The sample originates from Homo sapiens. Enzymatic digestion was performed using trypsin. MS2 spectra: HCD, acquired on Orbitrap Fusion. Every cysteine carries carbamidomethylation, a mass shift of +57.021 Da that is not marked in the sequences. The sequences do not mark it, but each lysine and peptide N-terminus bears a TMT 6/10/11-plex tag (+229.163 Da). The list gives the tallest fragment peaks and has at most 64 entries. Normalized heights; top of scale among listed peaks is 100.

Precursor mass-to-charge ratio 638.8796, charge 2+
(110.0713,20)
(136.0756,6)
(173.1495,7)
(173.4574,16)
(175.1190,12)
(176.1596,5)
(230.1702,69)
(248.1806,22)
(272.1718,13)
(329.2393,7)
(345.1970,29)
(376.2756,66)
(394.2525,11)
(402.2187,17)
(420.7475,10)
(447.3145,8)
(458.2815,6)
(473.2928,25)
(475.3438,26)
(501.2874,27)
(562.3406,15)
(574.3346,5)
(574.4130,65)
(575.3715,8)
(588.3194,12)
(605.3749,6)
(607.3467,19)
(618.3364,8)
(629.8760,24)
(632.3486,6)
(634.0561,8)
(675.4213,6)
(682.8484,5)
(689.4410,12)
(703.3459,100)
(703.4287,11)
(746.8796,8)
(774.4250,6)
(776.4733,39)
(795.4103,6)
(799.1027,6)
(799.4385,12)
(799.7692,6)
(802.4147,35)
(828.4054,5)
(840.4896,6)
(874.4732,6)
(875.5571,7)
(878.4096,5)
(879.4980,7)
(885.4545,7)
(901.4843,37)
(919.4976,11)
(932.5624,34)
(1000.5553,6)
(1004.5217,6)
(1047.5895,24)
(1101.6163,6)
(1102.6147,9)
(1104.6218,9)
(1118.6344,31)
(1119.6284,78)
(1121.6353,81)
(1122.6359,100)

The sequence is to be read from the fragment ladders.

From precursor m/z 638.8796 and charge 2+, the neutral mass comes to 1275.745 Da.

y series, read from the C-terminus, beginning at water plus a proton (19.018):
y1 376.2756: +357.2578 = K(+229.16)
y2 475.3438: +99.0682 = V
y3 574.4130: +99.0692 = V
y4 689.4410: +115.0280 = D
y5 776.4733: +87.0323 = S
y ion 932.5624: +156.0891 = a gap that fits R, or G + V (order open)
Spacing between the final y ion and MH+: 344.19 = maybe D, after taking off the terminal +229.16

Start at 1.007 (a proton) and follow the b series from the N-terminus:
b1 345.1970: +344.1897 = maybe D, after taking off the terminal +229.16
b2 402.2187: +57.0217 = G
b3 501.2874: +99.0687 = V
b4 588.3194: +87.0320 = S
b5 703.3459: +115.0265 = D
b6 802.4147: +99.0688 = V
b7 901.4843: +99.0696 = V
From the final b ion to the whole peptide (MH+ minus water): 357.26 = K(+229.16)

From these steps alone: [344.1897]GVSDVVK.

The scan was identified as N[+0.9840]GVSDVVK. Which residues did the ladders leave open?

344.1897 = [+229.1629]-N[+0.9840] (calculated 344.190)
Its calculated mass is 1275.744 Da, and the precursor gives 1275.745.

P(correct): 99%
Identified fragments: {"y1": 376.2756, "y2": 475.3438, "y3": 574.4130, "y4": 689.4410, "y5": 776.4733, "y7": 932.5624, "b1": 345.1970, "b2": 402.2187, "b3": 501.2874, "b4": 588.3194, "b5": 703.3459, "b6": 802.4147, "b7": 901.4843, "a3": 473.2928, "a6": 774.4250, "prec-H2O^2+": 629.8760, "whole tag": 230.1702}